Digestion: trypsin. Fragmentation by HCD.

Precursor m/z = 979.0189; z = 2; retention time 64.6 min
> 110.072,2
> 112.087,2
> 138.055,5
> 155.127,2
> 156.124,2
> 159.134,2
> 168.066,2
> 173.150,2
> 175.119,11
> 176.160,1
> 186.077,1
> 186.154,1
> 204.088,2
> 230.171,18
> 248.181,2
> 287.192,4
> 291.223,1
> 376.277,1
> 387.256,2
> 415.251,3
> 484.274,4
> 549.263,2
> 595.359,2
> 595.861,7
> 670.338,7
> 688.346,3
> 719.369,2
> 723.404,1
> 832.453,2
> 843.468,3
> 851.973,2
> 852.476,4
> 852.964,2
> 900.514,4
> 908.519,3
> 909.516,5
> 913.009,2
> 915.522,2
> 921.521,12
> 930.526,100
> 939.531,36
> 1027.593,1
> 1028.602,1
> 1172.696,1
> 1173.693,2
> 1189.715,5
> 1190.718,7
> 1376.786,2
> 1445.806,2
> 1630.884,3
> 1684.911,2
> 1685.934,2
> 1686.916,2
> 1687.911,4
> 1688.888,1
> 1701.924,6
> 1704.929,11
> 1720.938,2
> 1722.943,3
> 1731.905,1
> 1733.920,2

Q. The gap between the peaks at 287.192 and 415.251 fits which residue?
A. The interval measures 128.059 and matches glutamine (Q), residue mass 128.059.

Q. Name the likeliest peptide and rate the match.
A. {"(tmt)-GQS(ph)ADK(tmt)LGLGTSER": "99%"}

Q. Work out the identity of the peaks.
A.
112.087  Imm-R-NH3
175.119  y1
230.171  cleaved tag
287.192  b1
387.256  a2
415.251  b2
484.274  b3-H3PO4
549.263  y5
595.359  y9 2+
670.338  b5-H3PO4
719.369  y7
832.453  y8
1027.593  b6-H3PO4
1028.602  b6-H3PO4 isotope
1172.696  y9-NH3
1173.693  y9-NH3 isotope
1189.715  y9
1190.718  y9 isotope

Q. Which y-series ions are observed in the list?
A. y1, y5, y7, y8 and y9.

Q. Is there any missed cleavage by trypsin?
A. Total missed: 1 (after K6).